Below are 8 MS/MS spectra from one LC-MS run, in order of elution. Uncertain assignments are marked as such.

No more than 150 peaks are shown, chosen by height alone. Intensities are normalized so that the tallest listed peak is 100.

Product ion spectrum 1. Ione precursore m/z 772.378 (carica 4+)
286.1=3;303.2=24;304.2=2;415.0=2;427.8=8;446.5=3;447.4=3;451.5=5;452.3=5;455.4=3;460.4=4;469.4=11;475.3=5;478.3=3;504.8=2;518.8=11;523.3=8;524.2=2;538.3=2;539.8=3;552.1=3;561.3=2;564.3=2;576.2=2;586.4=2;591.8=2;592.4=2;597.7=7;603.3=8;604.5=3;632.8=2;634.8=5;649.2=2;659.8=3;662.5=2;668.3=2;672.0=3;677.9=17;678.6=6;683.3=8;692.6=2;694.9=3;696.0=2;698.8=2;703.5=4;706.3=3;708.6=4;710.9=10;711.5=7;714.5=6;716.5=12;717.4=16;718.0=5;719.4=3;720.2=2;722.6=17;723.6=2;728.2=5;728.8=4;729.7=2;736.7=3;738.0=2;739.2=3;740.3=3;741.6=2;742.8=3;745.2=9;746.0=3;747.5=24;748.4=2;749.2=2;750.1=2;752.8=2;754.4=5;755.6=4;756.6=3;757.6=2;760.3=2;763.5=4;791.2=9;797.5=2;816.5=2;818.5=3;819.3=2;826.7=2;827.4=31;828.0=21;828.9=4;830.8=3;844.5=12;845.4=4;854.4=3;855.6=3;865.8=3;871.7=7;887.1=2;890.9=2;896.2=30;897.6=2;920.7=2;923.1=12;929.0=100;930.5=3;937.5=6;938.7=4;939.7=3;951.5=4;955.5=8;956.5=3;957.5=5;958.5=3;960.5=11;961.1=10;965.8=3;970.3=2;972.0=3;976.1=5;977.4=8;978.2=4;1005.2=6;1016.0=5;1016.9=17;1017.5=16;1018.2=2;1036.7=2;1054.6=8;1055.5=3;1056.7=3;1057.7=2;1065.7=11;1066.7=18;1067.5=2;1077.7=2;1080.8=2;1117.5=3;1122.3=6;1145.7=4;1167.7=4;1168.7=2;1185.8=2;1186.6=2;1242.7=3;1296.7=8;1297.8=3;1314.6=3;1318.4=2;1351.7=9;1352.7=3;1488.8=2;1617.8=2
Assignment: unknown

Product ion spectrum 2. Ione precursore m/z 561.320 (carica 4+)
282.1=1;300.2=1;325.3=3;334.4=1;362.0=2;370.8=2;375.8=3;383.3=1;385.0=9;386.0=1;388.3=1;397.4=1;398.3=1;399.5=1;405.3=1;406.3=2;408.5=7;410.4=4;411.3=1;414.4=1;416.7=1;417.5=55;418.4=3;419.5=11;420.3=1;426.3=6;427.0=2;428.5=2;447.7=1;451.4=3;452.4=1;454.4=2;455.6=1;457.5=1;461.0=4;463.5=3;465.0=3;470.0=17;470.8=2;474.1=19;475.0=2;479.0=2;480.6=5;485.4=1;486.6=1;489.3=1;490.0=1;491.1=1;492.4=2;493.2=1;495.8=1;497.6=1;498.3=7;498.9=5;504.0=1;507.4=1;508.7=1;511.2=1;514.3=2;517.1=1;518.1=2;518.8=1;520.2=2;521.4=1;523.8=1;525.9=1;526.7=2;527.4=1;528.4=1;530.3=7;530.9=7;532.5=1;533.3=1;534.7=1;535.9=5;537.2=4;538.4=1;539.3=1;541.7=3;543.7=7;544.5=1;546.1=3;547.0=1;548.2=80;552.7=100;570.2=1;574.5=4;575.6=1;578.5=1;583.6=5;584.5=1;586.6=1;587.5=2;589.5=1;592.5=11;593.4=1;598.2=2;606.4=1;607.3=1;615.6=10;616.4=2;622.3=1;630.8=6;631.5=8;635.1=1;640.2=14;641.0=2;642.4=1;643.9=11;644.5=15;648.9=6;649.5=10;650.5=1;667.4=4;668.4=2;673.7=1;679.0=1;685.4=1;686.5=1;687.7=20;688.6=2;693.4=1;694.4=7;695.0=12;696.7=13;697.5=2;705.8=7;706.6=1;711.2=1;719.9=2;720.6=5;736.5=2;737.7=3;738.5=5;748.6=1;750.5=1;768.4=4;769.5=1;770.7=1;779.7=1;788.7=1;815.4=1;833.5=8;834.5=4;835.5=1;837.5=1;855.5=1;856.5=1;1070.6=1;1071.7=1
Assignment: [TMTpro]-TFNTSTGGLLLPSD[Dehydrated]TK[TMTpro] 0.65 / [TMTpro]-TFNTSTGGLLLPSDT[Dehydrated]K[TMTpro] 0.20 / [TMTpro]-TFNTSTGGLLLPS[Dehydrated]DTK[TMTpro] 0.10
The doubt is over which residue is modified.
From protein: X-ray repair cross-complementing protein 6 (XRCC6, P12956); Location: 302-317; Protein's organism: Homo sapiens
Annotated peaks for the first candidate: 451.4 y1 | 552.7 y2 | 649.5 y3 | 736.5 y4 | 833.5 y5 | 417.5 y5^2 | 474.1 y6^2 | 615.6 y9^2 | 643.9 y10^2 | 667.4 b3 | 768.4 b4 | 385.0 b4^2 | 592.5 b9^2 | 631.5 y3-H2O | 640.2 b10-H2O^2 | 696.7 b11-H2O^2 | 452.4 y1 iso1 | 650.5 y3 iso1 | 668.4 b3 iso1 | 769.5 b4 iso1 | 834.5 y5 iso1

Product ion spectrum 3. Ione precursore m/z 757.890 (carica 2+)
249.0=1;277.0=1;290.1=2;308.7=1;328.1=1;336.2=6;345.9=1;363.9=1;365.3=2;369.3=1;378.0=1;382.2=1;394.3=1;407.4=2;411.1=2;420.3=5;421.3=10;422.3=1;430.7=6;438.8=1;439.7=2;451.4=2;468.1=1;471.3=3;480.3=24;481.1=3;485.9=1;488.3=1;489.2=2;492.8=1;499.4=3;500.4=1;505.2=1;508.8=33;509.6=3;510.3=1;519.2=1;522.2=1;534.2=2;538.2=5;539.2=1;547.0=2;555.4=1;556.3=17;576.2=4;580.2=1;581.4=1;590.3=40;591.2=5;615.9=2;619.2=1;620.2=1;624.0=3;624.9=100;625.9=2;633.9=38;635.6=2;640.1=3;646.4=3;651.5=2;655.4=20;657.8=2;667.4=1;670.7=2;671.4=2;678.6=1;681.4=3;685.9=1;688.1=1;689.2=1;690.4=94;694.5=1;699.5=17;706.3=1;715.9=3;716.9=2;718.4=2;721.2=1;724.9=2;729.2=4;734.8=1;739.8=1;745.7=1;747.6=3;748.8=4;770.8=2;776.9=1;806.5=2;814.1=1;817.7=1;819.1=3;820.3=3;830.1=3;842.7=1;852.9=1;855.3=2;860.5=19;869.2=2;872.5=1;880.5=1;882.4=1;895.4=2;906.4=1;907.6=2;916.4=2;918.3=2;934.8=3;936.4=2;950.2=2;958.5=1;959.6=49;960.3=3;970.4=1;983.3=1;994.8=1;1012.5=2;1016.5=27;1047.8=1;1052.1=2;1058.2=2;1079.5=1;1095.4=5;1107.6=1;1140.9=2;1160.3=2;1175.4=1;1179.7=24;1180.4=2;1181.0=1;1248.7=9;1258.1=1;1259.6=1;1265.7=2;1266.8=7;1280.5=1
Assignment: [TMTpro]-DPETLVGYSMV 0.99
From protein: Fatty acid synthase (FASN, P49327); Location: 123-133; Protein's organism: Homo sapiens; Specificity: one end was not made by the enzyme
Annotated peaks: 336.2 y3 | 556.3 y5 | 655.4 y6 | 420.3 b1 | 646.4 b3 | 860.5 b5 | 959.6 b6 | 1016.5 b7 | 1179.7 b8 | 1266.8 b9 | 538.2 y5-H2O | 1248.7 b9-H2O | 489.2 a2 | 539.2 y5-H2O iso1

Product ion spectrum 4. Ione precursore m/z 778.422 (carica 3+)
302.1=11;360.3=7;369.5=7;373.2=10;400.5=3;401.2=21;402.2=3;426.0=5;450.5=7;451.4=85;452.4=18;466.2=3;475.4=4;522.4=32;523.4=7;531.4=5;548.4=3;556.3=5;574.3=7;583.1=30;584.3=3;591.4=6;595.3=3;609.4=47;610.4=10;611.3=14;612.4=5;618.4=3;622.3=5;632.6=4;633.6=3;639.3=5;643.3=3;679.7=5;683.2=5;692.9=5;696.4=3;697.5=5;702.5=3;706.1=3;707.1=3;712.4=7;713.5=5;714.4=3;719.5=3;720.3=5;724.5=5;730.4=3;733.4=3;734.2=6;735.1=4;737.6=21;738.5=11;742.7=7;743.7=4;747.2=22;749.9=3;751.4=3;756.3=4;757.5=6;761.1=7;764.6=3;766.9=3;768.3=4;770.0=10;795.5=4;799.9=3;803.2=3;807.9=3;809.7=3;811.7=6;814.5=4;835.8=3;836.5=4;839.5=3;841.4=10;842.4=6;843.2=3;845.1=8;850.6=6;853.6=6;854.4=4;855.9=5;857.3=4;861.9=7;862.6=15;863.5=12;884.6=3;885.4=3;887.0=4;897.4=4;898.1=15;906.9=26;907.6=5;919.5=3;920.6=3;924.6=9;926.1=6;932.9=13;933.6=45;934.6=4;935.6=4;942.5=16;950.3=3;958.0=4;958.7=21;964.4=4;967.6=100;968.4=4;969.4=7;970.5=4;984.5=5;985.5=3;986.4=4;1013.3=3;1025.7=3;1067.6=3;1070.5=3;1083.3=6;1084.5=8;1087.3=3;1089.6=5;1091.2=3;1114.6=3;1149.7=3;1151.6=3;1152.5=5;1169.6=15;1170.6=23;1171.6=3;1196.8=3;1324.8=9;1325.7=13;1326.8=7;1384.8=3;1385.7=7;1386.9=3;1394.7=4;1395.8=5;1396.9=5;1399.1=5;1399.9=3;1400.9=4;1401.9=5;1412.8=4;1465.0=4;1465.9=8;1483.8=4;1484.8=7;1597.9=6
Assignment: GEDVPLTEQTVSQVLQSAK[TMTpro] 0.99
From protein: Coatomer subunit zeta-1 (COPZ1, P61923); Location: 150-168; Protein's organism: Homo sapiens
Annotated peaks: 451.4 y1 | 522.4 y2 | 609.4 y3 | 737.6 y4 | 850.6 y5 | 583.1 y8^2 | 747.2 y11^2 | 302.1 b3 | 401.2 b4 | 611.3 b6 | 712.4 b7 | 841.4 b8 | 969.4 b9 | 1070.5 b10 | 1169.6 b11 | 1483.8 b14 | 906.9 b17^2 | 591.4 y3-H2O | 719.5 y4-H2O | 932.9 b18-H2O^2 | 373.2 a4 | 402.2 b4 iso1 | 452.4 y1 iso1 | 523.4 y2 iso1 | 610.4 y3 iso1 | 612.4 b6 iso1 | 738.5 y4 iso1 | 842.4 b8 iso1 | 970.5 b9 iso1

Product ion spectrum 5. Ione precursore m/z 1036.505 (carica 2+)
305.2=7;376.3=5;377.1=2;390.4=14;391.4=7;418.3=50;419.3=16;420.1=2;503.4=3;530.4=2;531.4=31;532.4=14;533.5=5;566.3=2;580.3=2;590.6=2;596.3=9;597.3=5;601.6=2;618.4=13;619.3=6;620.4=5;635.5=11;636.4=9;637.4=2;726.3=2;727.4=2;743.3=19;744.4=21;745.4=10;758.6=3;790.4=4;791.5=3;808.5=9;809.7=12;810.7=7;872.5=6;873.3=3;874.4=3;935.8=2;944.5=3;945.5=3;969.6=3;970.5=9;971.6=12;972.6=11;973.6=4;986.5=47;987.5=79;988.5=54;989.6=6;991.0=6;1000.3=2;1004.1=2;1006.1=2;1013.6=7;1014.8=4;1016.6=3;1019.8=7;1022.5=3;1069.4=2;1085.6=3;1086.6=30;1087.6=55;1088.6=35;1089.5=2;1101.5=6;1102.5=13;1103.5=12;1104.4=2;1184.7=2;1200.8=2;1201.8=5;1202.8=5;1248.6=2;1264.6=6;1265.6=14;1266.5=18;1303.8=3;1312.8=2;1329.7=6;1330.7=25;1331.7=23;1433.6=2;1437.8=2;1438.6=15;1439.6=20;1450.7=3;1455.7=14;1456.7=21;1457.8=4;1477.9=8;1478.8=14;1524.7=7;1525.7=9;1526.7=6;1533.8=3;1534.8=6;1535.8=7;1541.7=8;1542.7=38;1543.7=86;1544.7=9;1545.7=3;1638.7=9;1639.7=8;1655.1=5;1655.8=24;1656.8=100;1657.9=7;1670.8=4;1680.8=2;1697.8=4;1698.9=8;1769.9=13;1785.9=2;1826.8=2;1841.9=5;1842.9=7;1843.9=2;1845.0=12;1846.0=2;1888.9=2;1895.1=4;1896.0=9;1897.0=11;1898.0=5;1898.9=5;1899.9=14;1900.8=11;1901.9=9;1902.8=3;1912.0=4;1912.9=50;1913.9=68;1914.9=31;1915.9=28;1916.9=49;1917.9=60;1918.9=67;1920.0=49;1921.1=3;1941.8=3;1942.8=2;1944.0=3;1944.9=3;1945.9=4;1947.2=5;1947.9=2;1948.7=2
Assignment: [TMTpro]-LISW[Trp->Kynurenin]YDNEFGYSNR 0.40 / something unlisted 0.60
Annotated peaks: 376.3 y3 | 596.3 y5 | 743.3 y6 | 872.5 y7 | 986.5 y8 | 1101.5 y9 | 1264.6 y10 | 1541.7 y12 | 418.3 b1 | 531.4 b2 | 618.4 b3 | 808.5 b4 | 971.6 b5 | 1086.6 b6 | 1200.8 b7 | 1329.7 b8 | 1533.8 b10 | 726.3 y6-NH3 | 1524.7 y12-NH3 | 790.4 b4-H2O | 390.4 a1 | 503.4 a2 | 419.3 b1 iso1 | 532.4 b2 iso1 | 619.3 b3 iso1 | 873.3 y7 iso1

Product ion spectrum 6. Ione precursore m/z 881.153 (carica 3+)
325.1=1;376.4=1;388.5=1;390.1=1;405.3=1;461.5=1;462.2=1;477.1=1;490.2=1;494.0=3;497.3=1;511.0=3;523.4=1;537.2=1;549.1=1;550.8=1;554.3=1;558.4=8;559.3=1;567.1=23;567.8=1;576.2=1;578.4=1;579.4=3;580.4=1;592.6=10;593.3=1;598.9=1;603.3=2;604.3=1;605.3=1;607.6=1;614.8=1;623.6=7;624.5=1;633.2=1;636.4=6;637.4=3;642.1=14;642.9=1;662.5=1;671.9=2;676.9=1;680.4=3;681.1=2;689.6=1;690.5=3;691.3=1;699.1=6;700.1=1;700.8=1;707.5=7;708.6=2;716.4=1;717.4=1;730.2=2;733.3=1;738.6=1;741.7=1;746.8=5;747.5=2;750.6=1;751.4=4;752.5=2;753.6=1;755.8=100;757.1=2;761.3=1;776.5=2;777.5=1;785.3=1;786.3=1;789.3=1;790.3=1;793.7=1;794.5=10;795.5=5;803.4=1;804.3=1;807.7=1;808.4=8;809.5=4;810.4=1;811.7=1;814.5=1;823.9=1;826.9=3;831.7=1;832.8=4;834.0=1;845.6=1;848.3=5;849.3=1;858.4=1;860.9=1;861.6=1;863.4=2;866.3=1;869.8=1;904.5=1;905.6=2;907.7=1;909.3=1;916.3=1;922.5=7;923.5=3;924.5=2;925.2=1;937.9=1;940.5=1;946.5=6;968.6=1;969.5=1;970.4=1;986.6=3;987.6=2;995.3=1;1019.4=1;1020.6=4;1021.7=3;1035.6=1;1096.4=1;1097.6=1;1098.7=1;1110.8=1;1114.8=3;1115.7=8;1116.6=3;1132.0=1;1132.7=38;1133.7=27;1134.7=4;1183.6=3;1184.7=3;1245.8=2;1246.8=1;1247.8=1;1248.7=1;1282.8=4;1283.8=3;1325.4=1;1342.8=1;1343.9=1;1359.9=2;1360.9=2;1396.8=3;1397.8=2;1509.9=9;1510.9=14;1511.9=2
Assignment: [TMTpro]-AFLASPEYVNLPINGN[Deamidated]GK[TMTpro]Q 0.85 / something unlisted 0.15
From protein: Glutathione S-transferase P (GSTP1, P09211); Location: 192-210; Protein's organism: Homo sapiens
Annotated peaks: 579.4 y2 | 751.4 y4 | 808.4 y5 | 922.5 y6 | 1132.7 y8 | 567.1 y8^2 | 623.6 y9^2 | 680.4 y10^2 | 707.5 b4 | 794.5 b5 | 1020.6 b7 | 1183.6 b8 | 592.6 b8^2 | 1282.8 b9 | 642.1 b9^2 | 1396.8 b10 | 699.1 b10^2 | 1509.9 b11 | 755.8 b11^2 | 905.6 y6-NH3 | 1115.7 y8-NH3 | 776.5 b5-H2O | 580.4 y2 iso1 | 708.6 b4 iso1 | 752.5 y4 iso1 | 777.5 b5-H2O iso1 | 795.5 b5 iso1 | 809.5 y5 iso1 | 923.5 y6 iso1 | 1021.7 b7 iso1 | 1116.6 y8-NH3 iso1 | 1283.8 b9 iso1 | 1397.8 b10 iso1

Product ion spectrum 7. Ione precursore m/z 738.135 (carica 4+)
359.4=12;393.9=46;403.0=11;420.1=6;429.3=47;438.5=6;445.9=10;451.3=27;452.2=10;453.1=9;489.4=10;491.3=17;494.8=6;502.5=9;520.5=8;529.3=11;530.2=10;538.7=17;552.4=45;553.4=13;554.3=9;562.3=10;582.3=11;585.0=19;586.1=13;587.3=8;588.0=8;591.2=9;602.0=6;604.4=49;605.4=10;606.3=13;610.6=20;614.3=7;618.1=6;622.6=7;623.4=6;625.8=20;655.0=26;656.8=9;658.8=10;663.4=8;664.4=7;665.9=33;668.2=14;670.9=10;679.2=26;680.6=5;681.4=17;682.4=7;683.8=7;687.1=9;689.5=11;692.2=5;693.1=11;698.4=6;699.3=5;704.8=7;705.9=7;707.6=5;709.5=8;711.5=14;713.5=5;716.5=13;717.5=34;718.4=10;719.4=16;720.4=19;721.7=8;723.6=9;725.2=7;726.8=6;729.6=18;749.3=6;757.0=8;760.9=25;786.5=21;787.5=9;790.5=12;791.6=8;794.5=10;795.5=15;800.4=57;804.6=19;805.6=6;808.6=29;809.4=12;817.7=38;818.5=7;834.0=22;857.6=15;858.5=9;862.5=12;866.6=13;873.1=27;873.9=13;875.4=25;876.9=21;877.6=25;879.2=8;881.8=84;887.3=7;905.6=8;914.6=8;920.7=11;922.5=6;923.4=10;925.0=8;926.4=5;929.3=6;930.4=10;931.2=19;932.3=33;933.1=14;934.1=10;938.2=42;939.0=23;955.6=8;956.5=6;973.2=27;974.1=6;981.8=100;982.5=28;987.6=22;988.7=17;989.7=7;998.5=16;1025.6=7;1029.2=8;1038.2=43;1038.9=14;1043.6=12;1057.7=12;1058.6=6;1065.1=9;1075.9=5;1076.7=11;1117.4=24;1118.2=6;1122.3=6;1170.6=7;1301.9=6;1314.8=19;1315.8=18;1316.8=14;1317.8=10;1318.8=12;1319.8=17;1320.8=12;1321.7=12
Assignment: [TMTpro]-DALLSALSIQNYHLEC[Carbamidomethyl]NETK[TMTpro], carrying a sodium ion in place of a proton (+21.982 Da) at an undetermined site 0.90
From protein: Spectrin beta chain, non-erythrocytic 1 (SPTBN1, Q01082); Location: 949-968; Protein's organism: Homo sapiens
Annotated peaks: 451.3 y1 | 552.4 y2 | 681.4 y3 | 795.5 y4 | 955.6 y5 | 817.7 y10^2 | 881.8 y11^2 | 938.2 y12^2 | 981.8 y13^2 | 1038.2 y14^2 | 491.3 b2 | 604.4 b3 | 717.5 b4 | 804.6 b5 | 875.4 b6 | 922.5 b14^2 | 663.4 y3-H2O | 452.2 y1 iso1 | 553.4 y2 iso1 | 605.4 b3 iso1 | 682.4 y3 iso1 | 718.4 b4 iso1 | 805.6 b5 iso1 | 956.5 y5 iso1

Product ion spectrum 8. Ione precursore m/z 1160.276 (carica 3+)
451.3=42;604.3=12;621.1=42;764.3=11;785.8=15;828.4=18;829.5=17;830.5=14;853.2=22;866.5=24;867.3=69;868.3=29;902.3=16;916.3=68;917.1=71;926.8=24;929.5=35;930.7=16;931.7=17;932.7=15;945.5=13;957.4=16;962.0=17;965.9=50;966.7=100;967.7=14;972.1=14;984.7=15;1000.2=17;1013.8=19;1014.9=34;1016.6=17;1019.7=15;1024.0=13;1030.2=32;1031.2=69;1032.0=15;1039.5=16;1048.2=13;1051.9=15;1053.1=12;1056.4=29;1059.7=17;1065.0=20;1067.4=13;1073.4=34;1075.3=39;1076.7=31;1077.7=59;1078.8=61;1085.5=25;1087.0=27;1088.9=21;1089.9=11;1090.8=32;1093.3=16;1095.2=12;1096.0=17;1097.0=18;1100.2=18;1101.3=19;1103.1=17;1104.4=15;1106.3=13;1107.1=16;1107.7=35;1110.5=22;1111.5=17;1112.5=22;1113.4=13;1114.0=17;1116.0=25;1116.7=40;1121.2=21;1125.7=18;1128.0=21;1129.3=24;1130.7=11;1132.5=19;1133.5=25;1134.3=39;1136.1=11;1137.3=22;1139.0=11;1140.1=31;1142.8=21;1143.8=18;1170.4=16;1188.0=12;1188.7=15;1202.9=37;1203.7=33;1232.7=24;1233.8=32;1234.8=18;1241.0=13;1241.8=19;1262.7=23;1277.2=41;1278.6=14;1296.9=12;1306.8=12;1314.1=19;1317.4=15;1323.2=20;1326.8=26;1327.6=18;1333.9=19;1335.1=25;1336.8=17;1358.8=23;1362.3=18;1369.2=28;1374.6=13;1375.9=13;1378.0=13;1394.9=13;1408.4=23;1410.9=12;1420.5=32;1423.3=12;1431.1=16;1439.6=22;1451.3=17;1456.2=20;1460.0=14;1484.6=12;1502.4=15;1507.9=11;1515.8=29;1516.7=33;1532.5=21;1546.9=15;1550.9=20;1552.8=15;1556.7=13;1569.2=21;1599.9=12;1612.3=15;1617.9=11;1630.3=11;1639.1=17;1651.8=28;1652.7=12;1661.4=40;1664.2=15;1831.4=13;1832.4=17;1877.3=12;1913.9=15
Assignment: [TMTpro]-IK[TMTpro]W[Dioxidation]GDAGAEYVVESTGVFTTM[Oxidation]EK[TMTpro] 0.80 / something unlisted 0.20
Annotated peaks: 451.3 y1 | 828.4 y4 | 929.5 y5 | 1076.7 y6 | 1232.7 y8 | 1420.5 y10 | 1125.7 b4 | 621.1 b5^2 | 916.3 b11^2 | 965.9 b12^2 | 1030.2 b13^2 | 1073.4 b14^2 | 1107.7 b4-H2O | 1550.9 b9-H2O | 930.7 y5 iso1

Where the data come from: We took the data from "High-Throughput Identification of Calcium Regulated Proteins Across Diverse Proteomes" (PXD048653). Sample: Homo sapiens. HEK293T lysate mixed with EGTA, CaCl2, MgCl2 or both, heated 42-62 °C, soluble fraction collected; reduced, alkylated, SP3 cleanup, LysC/trypsin digestion, TMTpro labelling, fractionation; Orbitrap Eclipse LC-MS/MS. Sample conditions: strain: HEK293T; material: cell lysate, soluble fraction after heating; treatment: thermal gradient 42-62 °C (PISA); fraction: 2. Digestion enzyme: trypsin. The mass spectrometer used was Orbitrap Eclipse, with CID as the fragmentation method. Fragment masses are of low resolution, good to about 0.5 m/z.